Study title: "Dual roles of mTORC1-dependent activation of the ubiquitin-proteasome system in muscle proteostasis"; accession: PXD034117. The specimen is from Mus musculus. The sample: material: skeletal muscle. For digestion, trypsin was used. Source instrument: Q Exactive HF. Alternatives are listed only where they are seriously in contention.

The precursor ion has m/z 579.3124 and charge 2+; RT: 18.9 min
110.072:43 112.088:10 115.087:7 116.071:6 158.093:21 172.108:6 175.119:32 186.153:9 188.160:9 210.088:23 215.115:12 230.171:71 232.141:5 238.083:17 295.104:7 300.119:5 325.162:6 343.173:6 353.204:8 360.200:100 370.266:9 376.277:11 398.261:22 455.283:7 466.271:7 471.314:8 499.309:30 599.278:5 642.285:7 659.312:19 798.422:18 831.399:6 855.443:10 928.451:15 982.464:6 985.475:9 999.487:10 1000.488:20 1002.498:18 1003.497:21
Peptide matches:
#1 (tmt)-PATPSDGAGR (confidence 0.99)
Modified residues: a TMT 6/10/11-plex tag on the N-terminus; Molecular formula: C45[13C]4H81N14[15N]O17; Theoretical neutral mass: 1156.6039 Da; Mass error: +5.4 ppm; Explained intensity: 59%; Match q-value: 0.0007; Taxon: Mus musculus; Precursor neutral mass: 1156.610 Da; Stretches of unproven order: P4-D6
Interpreted peaks:
mz,ion
360.200,y4
230.171,tag ion
175.119,y1
499.309,b3
398.261,b2
158.093,y1-NH3
659.312,y7
798.422,b6
215.115,y2-NH3
855.443,b7
112.088,imm. R-NH3
370.266,a2
471.314,a3
642.285,y7-NH3
831.399,y9
343.173,y4-NH3
232.141,y2
300.119,PSD internal